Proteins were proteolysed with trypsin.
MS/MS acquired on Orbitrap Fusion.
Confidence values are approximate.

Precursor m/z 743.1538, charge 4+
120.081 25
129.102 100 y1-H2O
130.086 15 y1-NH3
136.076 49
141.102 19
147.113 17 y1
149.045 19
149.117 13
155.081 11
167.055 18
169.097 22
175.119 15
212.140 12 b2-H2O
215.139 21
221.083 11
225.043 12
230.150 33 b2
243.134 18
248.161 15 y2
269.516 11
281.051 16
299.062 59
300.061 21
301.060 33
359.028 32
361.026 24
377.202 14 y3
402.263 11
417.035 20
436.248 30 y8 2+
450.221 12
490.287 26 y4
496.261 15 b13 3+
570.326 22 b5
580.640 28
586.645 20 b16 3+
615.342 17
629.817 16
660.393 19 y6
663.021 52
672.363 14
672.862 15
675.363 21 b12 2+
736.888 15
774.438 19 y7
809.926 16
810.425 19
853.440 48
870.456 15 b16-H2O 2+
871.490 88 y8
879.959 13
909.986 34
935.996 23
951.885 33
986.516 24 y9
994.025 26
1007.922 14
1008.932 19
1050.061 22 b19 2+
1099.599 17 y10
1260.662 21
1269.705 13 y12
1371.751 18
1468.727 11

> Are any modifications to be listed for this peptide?
No, there is none to report.

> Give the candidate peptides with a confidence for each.
1) TKKPDLHTAEVEHLTGILDPNGLIETK 99%

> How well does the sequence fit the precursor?
Theory gives m/z 743.1540; the error is then -0.3 ppm.